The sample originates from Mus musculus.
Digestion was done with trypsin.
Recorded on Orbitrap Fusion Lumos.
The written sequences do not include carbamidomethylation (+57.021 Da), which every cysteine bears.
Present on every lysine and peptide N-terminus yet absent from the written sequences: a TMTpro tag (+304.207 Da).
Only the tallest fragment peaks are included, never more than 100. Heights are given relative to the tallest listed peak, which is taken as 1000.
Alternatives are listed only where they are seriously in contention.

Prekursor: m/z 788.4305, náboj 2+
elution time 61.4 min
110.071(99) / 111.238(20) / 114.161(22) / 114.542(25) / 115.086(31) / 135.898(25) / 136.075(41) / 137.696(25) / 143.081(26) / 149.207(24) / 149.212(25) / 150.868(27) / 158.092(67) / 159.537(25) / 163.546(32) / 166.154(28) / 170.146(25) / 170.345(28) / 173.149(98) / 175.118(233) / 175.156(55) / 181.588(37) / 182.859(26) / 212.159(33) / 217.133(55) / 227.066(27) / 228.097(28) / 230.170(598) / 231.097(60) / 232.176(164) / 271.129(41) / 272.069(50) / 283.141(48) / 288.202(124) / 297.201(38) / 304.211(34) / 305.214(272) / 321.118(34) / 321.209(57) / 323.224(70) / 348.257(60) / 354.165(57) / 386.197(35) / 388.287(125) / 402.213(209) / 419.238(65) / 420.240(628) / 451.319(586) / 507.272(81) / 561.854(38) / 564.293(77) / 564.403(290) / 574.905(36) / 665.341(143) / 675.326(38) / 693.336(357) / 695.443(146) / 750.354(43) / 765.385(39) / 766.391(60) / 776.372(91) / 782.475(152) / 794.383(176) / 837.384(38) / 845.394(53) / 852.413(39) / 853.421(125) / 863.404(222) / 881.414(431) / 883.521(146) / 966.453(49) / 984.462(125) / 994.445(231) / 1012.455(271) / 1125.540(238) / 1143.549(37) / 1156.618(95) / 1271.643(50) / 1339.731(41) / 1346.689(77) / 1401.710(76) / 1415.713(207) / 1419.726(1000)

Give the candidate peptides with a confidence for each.
DSGETSMLK
Assignment confidence: 99%
Alternative assignments: none in contention

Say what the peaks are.
m/z 420.24: b1
m/z 451.32: y1
m/z 881.41: b6
m/z 693.34: b4
m/z 564.40: y2
m/z 305.21: cleaved tag
m/z 1012.46: b7
m/z 1125.54: b8
m/z 994.45: b7-H2O
m/z 863.40: b6-H2O
m/z 794.38: b5
m/z 782.48: y4
m/z 695.44: y3
m/z 883.52: y5
m/z 665.34: a4
m/z 853.42: a6
m/z 984.46: a7
m/z 1156.62: y8
m/z 776.37: b5-H2O
m/z 507.27: b2
m/z 564.29: b3
m/z 231.10: internal-ET
m/z 766.39: a5
m/z 675.33: b4-H2O